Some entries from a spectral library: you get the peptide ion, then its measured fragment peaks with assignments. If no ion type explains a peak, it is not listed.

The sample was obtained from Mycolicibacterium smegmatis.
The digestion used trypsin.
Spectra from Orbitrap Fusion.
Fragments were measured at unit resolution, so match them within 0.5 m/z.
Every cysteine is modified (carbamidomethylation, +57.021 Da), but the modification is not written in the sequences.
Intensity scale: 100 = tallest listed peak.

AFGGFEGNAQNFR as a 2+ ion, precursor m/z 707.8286
m_z:120.21, h:38, label:F immonium
m_z:157.11, h:26, label:y1-18
m_z:175.13, h:100, label:y1
m_z:191.10, h:40, label:a2
m_z:564.31, h:18, label:y4
m_z:635.38, h:29, label:y5
m_z:731.43, h:24, label:y6-18
m_z:749.37, h:21, label:y6
m_z:806.36, h:75, label:y7
m_z:935.62, h:43, label:y8
m_z:1075.53, h:33, label:b11-18
m_z:1139.54, h:23, label:y10
m_z:1196.63, h:48, label:y11
m_z:1197.58, h:23, label:y11 iso1
Conf.: 0.99